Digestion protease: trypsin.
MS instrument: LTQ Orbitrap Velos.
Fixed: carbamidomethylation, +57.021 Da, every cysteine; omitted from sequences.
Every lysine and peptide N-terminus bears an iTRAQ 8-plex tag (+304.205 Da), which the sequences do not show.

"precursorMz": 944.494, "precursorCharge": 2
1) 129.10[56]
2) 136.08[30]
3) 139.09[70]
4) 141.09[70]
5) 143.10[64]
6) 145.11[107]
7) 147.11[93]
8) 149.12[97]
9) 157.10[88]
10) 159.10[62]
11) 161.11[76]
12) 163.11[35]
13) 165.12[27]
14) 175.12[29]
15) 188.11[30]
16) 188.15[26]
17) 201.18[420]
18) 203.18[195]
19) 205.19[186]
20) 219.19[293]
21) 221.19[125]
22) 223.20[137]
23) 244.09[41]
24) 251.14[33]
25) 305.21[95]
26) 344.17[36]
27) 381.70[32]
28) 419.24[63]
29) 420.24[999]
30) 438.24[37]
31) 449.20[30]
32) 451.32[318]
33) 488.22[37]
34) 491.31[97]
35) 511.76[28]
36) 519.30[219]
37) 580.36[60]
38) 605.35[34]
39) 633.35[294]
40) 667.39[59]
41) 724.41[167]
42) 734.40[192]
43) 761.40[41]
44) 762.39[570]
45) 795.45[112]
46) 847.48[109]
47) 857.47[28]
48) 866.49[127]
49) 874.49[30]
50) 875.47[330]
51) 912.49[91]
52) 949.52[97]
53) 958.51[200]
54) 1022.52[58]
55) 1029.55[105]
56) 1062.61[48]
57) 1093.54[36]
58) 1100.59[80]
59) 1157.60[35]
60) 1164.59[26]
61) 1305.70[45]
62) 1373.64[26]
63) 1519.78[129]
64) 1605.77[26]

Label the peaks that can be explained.
451.32 y1, 580.36 y2, 667.39 y3, 724.41 y4, 795.45 y5, 866.49 y6, 420.24 b1, 519.30 b2, 633.35 b3, 762.39 b4, 875.47 b5, 1022.52 b6, 1093.54 b7, 1164.59 b8, 949.52 y7-CH4SO, 1062.61 y8-CH4SO, 1305.70 y10-CH4SO, 857.47 b5-H2O, 958.51 b6-CH4SO, 1029.55 b7-CH4SO, 1100.59 b8-CH4SO, 1157.60 b9-CH4SO, 491.31 a2, 605.35 a3, 734.40 a4, 847.48 a5, 912.49 parent-CH4SO++, 244.09 NE internal, 305.21 whole tag

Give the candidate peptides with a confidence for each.
DVNELM[Oxidation]AAGSEK (secure)

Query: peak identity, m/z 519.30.
The peak at m/z 519.30 is b2: the first 2 residues (DV), charge 1+.

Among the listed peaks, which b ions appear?
b1, b2, b3, b4, b5, b6, b7 and b8.

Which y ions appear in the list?
y1, y2, y3, y4, y5 and y6.